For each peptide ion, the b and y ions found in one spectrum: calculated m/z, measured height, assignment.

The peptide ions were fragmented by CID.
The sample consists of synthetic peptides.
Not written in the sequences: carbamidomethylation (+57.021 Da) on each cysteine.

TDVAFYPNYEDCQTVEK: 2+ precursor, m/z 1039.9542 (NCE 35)
387.187	1	b4
476.271	1	y4
534.256	6	b5
604.330	1	y5
691.798	6	y11++
697.319	18	b6
764.361	4	y6
773.330	10	y12++
846.864	4	y13++
879.388	12	y7
882.383	2	y14++
908.415	1	b8
931.917	5	y15++
1008.430	9	y8
1071.478	2	b9
1171.494	4	y9
1200.521	5	b10
1285.536	2	y10
1315.548	1	b11
1382.589	100	y11
1545.653	27	y12
1692.721	4	y13
1803.753	2	b15
1932.796	1	b16

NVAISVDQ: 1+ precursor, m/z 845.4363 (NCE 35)
262.103	14	y2
285.156	35	b3
361.172	4	y3
398.240	46	b4
448.204	54	y4
485.272	39	b5
561.288	52	y5
584.340	68	b6
632.325	62	y6
699.367	100	b7
731.393	6	y7

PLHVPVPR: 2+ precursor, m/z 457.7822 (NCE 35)
175.119	5	y1
211.144	3	b2
272.172	4	y2
284.184	1	y5++
322.200	2	b6++
348.203	21	b3
352.714	69	y6++
371.240	3	y3
409.256	10	y7++
447.271	34	b4
468.293	100	y4
544.324	1	b5
567.361	31	y5
643.393	4	b6
704.420	14	y6
740.445	1	b7

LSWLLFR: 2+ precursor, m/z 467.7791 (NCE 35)
175.119	14	y1
201.123	27	b2
274.681	5	y4++
322.187	40	y2
367.721	60	y5++
387.203	18	b3
411.237	12	y6++
435.271	79	y3
500.287	26	b4
548.355	44	y4
613.371	21	b5
734.435	100	y5
760.439	11	b6
821.467	14	y6

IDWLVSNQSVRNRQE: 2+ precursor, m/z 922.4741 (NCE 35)
415.198	4	b3
528.282	2	b4
546.263	3	y4
609.303	2	y10++
658.837	2	y11++
715.379	1	y12++
784.918	10	b13++
801.433	1	y6
808.419	100	y13++
848.948	5	b14++
865.932	2	y14++
1298.685	2	b11
1412.728	2	b12

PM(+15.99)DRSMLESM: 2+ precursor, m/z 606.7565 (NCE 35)
237.090	22	y2
245.095	4	b2
360.122	6	b3
366.133	5	y3
367.652	3	b6++
424.194	16	b7++
479.217	12	y4
484.712	2	y8++
488.715	90	b8++
516.224	5	b4
532.231	100	b9++
558.230	2	y9++
697.290	2	y6
734.296	16	b6
847.380	40	b7
853.391	5	y7
968.418	6	y8
976.423	50	b8
1063.455	6	b9
1115.453	2	y9